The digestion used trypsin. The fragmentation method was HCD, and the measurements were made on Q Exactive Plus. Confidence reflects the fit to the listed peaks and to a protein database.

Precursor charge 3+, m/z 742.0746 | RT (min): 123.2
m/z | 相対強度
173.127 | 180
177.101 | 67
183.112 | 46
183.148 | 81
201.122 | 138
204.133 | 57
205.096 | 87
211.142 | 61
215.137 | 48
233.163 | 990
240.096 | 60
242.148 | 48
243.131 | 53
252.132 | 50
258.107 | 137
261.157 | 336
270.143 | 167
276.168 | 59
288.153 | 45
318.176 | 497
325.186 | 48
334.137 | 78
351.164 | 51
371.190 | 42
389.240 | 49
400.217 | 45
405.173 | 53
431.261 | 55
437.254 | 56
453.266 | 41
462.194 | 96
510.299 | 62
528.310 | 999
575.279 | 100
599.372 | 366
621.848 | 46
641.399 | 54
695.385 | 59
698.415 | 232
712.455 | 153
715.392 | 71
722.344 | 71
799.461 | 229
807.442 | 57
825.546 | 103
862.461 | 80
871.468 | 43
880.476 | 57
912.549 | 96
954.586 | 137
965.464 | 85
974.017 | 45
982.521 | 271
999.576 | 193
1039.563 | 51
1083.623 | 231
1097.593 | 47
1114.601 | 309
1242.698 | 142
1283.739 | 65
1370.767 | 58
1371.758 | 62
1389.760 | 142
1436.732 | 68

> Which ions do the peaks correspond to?
204.133 = y2, 431.261 = y5, 528.310 = y6, 641.399 = y7, 698.415 = y8, 799.461 = y9, 912.549 = y10, 999.576 = y11, 1114.601 = y12, 1242.698 = y13, 621.848 = y13(2+), 1389.760 = y14, 695.385 = y14(2+), 880.476 = y17(2+), 261.157 = b2, 318.176 = b3, 722.344 = b6, 982.521 = b18(2+), 1371.758 = y14-H2O, 807.442 = y16-NH3(2+), 871.468 = y17-H2O(2+), 965.464 = b8-NH3, 974.017 = b18-NH3(2+), 233.163 = a2, 173.127 = SL-CO internal, 177.101 = GF-CO internal, 183.112 = SL-H2O internal, 183.148 = LP-CO internal, 201.122 = SL internal, 205.096 = GF internal, 211.142 = LP internal, 215.137 = LT internal, 240.096 = EQ-H2O internal, 242.148 = QI internal, 258.107 = EQ internal, 276.168 = FK internal, 325.186 = PIGG internal, 334.137 = GFE internal, 371.190 = EQI internal, 405.173 = FEQ internal, 462.194 = GFEQ internal

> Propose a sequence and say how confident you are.
FLGFEQIFKN(deam)SLTGLPIGGGK
Confidence: very high, 99%
Alternative assignments: n/a

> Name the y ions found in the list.
y2, y5, y6, y7, y8, y9, y10, y11, y12, y13, y14 and y17.